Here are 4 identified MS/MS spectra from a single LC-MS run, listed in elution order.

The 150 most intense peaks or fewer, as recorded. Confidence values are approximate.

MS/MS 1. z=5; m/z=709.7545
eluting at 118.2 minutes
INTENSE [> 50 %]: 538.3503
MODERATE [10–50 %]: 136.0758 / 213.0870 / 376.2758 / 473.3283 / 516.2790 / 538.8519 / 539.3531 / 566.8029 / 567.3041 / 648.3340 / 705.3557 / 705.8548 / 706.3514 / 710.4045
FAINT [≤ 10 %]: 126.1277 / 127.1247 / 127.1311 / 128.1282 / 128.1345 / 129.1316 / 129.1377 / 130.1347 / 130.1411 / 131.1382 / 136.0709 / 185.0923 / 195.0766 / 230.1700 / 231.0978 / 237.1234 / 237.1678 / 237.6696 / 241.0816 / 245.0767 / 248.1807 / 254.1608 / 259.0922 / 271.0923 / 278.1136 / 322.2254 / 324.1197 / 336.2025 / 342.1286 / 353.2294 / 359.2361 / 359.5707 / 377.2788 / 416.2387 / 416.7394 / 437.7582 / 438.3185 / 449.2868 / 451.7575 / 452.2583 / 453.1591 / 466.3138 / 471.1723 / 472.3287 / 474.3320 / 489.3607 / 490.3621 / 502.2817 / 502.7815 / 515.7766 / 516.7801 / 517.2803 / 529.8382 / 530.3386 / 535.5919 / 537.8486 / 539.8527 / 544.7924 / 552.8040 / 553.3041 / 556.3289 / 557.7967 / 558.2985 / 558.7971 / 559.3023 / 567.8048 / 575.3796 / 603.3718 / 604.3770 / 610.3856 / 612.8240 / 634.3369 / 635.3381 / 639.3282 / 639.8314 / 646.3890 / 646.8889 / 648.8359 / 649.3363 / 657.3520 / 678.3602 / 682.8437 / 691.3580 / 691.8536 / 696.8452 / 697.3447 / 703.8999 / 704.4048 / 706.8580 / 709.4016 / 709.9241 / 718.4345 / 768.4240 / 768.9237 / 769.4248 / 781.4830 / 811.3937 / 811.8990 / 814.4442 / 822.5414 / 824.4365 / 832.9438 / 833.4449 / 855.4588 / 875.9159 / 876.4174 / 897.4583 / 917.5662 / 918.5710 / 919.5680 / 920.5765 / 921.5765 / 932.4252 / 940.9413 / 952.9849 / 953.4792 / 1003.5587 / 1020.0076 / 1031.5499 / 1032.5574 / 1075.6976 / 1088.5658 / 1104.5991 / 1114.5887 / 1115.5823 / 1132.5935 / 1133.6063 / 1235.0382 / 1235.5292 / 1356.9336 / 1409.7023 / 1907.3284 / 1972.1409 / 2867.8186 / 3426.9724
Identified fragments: 126.13 reporter, 127.12 reporter, 127.13 reporter, 128.13 reporter, 128.13 reporter, 129.13 reporter, 129.14 reporter, 130.13 reporter, 130.14 reporter, 131.14 reporter, 136.08 immonium Y, 185.09 int PD-CO, 213.09 int PD, 230.17 cleaved tag, 231.10 int ET, 237.17 y2++, 237.67 y2++ isotope, 241.08 int EE-H2O, 245.08 int DE, 254.16 int PR, 259.09 int EE, 278.11 int YN, 324.12 int PDE-H2O, 342.13 int PDE, 353.23 int PRV, 359.24 y7+++, 359.57 y7+++ isotope, 376.28 y1, 377.28 y1 isotope, 416.24 b5++, 416.74 b5++ isotope, 451.76 b6++, 452.26 b6++ isotope, 466.31 int PRVI, 471.17 int PDEE, 473.33 y2, 474.33 y2 isotope, 516.28 b7++, 516.78 b7++ isotope, 517.28 b7++ 2nd isotope, 529.84 y7-NH3++, 530.34 y7-NH3++ isotope, 538.35 y7++, 538.85 y7++ isotope, 539.35 y7++ 2nd isotope, 539.85 y7++ 3rd isotope, 557.80 b8-H2O++, 558.30 b8-H2O++ isotope, 558.80 b8-H2O++ 2nd isotope, 566.80 b8++, 567.30 b8++ isotope, 567.80 b8++ 2nd isotope, 603.37 int PRVIH, 604.38 int PRVIH isotope, 610.39 y3, 639.33 b9-H2O++, 639.83 b9-H2O++ isotope, 646.39 y9++, 646.89 y9++ isotope, 648.33 b9++, 648.84 b9++ isotope, 649.34 b9++ 2nd isotope, 696.85 b10-NH3++, 697.34 b10-NH3++ isotope, 703.90 y10++, 704.40 y10++ isotope, 705.36 b10++, 705.85 b10++ isotope, 706.35 b10++ 2nd isotope, 706.86 b10++ 3rd isotope, 768.42 y11++, 768.92 y11++ isotope, 769.42 y11++ 2nd isotope, 811.39 b12++, 811.90 b12++ isotope, 814.44 b5-NH3, 822.54 y5, 824.44 y12-NH3++, 832.94 y12++, 833.44 y12++ isotope, 875.92 b13++, 876.42 b13++ isotope, 897.46 y13++, 952.98 y14-H2O++, 953.48 y14-H2O++ isotope, 1003.56 a7, 1031.55 b7, 1032.56 b7 isotope, 1075.70 y7, 1104.60 a8, 1114.59 b8-H2O, 1115.58 b8-H2O isotope, 1132.59 b8, 1133.61 b8 isotope, 1235.04 b19++, 1235.53 b19++ isotope, 1409.70 b10
Suggested sequence: [+229.1629]-RVSVC[+57.0215]AETYNPDEEEEDTDPRVIHPK[+229.1629] at M+1
Estimated confidence: 99%
Share of listed intensity explained: 82% | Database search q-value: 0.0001 | Measured neutral mass: 3543.736 Da (M+1 peak)

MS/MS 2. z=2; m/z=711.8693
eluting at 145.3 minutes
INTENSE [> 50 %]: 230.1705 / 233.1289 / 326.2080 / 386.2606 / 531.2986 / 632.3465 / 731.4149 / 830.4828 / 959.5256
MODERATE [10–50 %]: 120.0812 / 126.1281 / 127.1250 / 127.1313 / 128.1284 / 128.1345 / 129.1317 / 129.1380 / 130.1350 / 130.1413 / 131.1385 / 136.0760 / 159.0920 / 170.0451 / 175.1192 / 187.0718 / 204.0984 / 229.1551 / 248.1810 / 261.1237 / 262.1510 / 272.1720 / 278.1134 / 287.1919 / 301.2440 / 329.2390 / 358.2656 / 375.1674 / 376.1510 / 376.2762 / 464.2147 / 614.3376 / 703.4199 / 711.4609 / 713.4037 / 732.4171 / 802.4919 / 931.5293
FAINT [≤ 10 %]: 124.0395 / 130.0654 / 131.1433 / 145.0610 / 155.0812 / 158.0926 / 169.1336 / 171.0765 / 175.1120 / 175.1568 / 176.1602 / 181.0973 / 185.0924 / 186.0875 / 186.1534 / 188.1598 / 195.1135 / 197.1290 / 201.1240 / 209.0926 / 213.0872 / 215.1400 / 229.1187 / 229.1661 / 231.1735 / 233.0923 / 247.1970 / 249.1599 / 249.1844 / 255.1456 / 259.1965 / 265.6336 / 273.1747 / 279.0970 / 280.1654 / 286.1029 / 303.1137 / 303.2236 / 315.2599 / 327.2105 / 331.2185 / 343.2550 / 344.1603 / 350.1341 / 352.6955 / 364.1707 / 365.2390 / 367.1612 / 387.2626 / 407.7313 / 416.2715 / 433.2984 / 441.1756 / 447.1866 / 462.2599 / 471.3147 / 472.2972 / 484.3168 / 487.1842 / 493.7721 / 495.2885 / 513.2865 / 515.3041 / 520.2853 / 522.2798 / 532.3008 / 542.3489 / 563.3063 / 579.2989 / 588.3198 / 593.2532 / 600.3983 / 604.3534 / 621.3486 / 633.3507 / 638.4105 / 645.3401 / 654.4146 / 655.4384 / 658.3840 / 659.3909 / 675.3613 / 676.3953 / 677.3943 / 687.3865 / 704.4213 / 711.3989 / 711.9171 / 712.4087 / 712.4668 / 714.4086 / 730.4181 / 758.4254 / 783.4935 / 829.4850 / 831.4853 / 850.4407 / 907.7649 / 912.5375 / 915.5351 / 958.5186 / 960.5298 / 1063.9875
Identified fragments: 126.13 reporter, 127.13 reporter, 127.13 reporter, 128.13 reporter, 128.13 reporter, 129.13 reporter, 129.14 reporter, 130.14 reporter, 130.14 reporter, 131.14 reporter, 131.14 reporter, 136.08 immonium Y, 186.09 y2-H2O, 187.07 y2-NH3, 204.10 y2, 230.17 cleaved tag, 231.17 cleaved tag isotope, 301.24 a1, 329.24 b1, 350.13 y3-NH3, 367.16 y3, 375.17 int PYN, 416.27 b2, 447.19 y4-NH3, 464.21 y4, 513.29 b3-H2O, 531.30 b3, 532.30 b3 isotope, 593.25 y5, 604.35 a4, 614.34 b4-H2O, 632.35 b4, 633.35 b4 isotope, 703.42 a5, 704.42 a5 isotope, 731.41 b5, 732.42 b5 isotope, 802.49 a6, 830.48 b6, 831.49 b6 isotope, 931.53 a7, 959.53 b7, 960.53 b7 isotope
Suggested sequence: [+229.1629]-VSDTVVEPYNA
Estimated confidence: 99%
Share of listed intensity explained: 53% | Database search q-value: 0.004 | Measured neutral mass: 1421.724 Da | Cleavage: one end was not made by the enzyme

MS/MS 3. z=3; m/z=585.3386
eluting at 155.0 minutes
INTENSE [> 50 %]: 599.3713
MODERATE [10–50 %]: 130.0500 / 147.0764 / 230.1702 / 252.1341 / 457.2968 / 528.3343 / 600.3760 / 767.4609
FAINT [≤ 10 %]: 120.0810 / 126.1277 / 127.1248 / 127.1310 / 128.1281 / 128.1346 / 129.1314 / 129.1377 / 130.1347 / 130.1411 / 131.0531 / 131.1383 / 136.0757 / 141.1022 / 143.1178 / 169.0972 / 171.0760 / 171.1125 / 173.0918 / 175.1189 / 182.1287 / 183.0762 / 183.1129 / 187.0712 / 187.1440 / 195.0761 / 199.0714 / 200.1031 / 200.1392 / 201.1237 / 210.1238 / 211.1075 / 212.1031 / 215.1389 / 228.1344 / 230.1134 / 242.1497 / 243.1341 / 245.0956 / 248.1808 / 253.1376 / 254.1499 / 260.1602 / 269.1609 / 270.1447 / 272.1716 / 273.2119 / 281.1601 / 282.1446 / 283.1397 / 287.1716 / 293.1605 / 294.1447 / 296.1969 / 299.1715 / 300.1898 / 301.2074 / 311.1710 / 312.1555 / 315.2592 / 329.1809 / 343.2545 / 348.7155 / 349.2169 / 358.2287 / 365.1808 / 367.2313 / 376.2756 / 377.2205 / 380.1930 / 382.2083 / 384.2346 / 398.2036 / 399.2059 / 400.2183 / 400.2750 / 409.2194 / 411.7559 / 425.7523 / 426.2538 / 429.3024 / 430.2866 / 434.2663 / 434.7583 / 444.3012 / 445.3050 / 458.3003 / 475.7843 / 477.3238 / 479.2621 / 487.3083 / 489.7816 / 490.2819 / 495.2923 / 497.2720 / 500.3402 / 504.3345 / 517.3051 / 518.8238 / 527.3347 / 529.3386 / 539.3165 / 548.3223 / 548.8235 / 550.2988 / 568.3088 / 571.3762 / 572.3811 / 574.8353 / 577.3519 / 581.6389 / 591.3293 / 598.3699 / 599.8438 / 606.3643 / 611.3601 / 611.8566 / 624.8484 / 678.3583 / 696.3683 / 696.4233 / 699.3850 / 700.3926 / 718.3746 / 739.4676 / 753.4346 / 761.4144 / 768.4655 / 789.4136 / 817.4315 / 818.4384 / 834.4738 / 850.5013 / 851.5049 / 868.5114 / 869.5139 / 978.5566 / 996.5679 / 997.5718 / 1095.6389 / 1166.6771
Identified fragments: 126.13 reporter, 127.12 reporter, 127.13 reporter, 128.13 reporter, 128.13 reporter, 129.13 reporter, 129.14 reporter, 130.13 reporter, 130.14 reporter, 131.14 reporter, 141.10 int AP-CO, 143.12 int VA-CO, 147.08 y1, 169.10 int AP, 171.11 int VA, 173.09 int AT, 183.11 int VT-H2O, 187.14 int TL-CO, 200.10 int AQ, 200.14 int QV-CO, 201.12 int VT, 212.10 int TQ-H2O, 215.14 int TL, 228.13 int QV, 230.11 int TQ, 230.17 cleaved tag, 242.15 y2-H2O, 243.13 y2-NH3, 252.13 int PAT-H2O, 253.14 int PAT-H2O isotope, 260.16 y2, 270.14 int PAT, 273.21 a1, 299.17 int QVA, 301.21 b1, 311.17 int AAPA, 329.18 int TQV, 358.23 b2, 398.20 int PATQ, 399.21 int PATQ isotope, 400.22 int ATQV, 429.30 a3, 457.30 b3, 458.30 b3 isotope, 497.27 int PATQV, 500.34 a4, 528.33 b4, 529.34 b4 isotope, 568.31 int PATQVA, 571.38 a5, 572.38 a5 isotope, 599.37 b5, 600.38 b5 isotope, 696.42 b6, 739.47 a7, 767.46 b7, 768.47 b7 isotope, 850.50 b8-H2O, 851.50 b8-H2O isotope, 868.51 b8, 869.51 b8 isotope, 978.56 b9-H2O, 996.57 b9, 997.57 b9 isotope, 1095.64 b10, 1166.68 b11
Suggested sequence: [+229.1629]-AGVAAPATQVAQVTLQ
Estimated confidence: 99%
Share of listed intensity explained: 67% | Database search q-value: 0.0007 | Measured neutral mass: 1752.994 Da | Cleavage: one end was not made by the enzyme

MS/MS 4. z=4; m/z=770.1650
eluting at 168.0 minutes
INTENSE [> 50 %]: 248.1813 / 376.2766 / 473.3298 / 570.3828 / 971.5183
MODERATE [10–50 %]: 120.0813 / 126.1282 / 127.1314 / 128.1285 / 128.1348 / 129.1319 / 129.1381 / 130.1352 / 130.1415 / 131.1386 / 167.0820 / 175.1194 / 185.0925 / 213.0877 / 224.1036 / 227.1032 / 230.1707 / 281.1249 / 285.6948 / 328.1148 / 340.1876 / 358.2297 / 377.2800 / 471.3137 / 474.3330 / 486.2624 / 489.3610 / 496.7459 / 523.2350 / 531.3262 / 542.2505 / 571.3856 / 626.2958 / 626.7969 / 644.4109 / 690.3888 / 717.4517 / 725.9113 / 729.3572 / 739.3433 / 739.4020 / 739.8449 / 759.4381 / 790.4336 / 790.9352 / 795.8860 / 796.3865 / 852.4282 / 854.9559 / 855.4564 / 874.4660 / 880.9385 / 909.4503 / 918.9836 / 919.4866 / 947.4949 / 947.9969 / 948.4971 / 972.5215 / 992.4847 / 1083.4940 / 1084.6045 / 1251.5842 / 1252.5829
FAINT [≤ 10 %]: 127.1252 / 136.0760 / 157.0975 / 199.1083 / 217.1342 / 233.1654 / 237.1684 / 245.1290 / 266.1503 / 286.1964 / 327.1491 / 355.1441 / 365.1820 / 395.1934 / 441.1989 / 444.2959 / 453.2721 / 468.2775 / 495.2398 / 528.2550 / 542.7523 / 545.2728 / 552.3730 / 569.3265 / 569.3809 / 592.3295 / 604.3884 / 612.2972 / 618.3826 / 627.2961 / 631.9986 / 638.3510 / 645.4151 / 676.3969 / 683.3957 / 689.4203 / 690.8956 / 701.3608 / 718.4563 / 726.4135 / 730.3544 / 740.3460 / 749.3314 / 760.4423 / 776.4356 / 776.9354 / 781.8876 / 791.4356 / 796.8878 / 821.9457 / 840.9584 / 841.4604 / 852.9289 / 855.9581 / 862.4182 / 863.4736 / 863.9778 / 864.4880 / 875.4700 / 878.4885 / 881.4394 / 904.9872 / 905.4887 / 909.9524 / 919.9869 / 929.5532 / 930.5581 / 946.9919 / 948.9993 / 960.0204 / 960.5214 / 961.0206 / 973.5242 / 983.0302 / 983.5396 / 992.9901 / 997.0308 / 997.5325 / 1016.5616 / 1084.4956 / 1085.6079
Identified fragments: 120.08 immonium F, 126.13 reporter, 127.13 reporter, 127.13 reporter, 128.13 reporter, 128.13 reporter, 129.13 reporter, 129.14 reporter, 130.14 reporter, 130.14 reporter, 131.14 reporter, 157.10 int PS-CO, 167.08 int PS-H2O, 185.09 int PS, 199.11 int PE-CO, 217.13 int FP-CO, 227.10 int PE, 230.17 cleaved tag, 237.17 y2++, 245.13 int FP, 266.15 int PAP, 285.69 y3++, 286.20 y3++ isotope, 340.19 int PEL, 355.14 int C[+57.0215]PP, 365.18 b4++, 376.28 y1, 377.28 y1 isotope, 395.19 int PAPE, 453.27 int PELL, 468.28 b2, 473.33 y2, 474.33 y2 isotope, 523.24 int PPC[+57.0215]PA, 542.25 b7++, 542.75 b7++ isotope, 552.37 y3-H2O, 569.33 b3, 570.38 y3, 571.39 y3 isotope, 626.30 b9++, 626.80 b9++ isotope, 627.30 b9++ 2nd isotope, 701.36 a4, 717.45 y4, 718.46 y4 isotope, 729.36 b4, 730.35 b4 isotope, 739.34 b11++, 739.84 b11++ isotope, 740.35 b11++ 2nd isotope, 795.89 b12++, 796.39 b12++ isotope, 796.89 b12++ 2nd isotope, 852.43 b13++, 852.93 b13++ isotope, 880.94 b14++, 881.44 b14++ isotope, 909.45 b15++, 909.95 b15++ isotope, 992.48 b17-H2O++, 992.99 b17-H2O++ isotope, 1083.49 b7, 1084.50 b7 isotope, 1251.58 b9, 1252.58 b9 isotope
Suggested sequence: [+229.1629]-THTC[+57.0215]PPC[+57.0215]PAPELLGGPSVFLFPPK[+229.1629]
Estimated confidence: 99%
Share of listed intensity explained: 55% | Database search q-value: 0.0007 | Measured neutral mass: 3076.631 Da

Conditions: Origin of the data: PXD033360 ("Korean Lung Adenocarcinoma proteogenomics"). In terms of species, the sample is from Homo sapiens. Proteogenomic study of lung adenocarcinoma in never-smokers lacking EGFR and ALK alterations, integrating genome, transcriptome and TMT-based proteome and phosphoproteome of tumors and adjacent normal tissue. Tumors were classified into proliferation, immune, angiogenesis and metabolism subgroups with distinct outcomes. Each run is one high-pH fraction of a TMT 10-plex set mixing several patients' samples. Conditions of this sample: material: lung tissue; clinical group: never-smoker lung adenocarcinoma without EGFR or ALK alteration; extract: tryptic peptides, high-pH reversed-phase fraction, global proteome; fraction: 18. Proteins were digested with trypsin. Mass spectrometer: Q Exactive. Fragmentation method: HCD.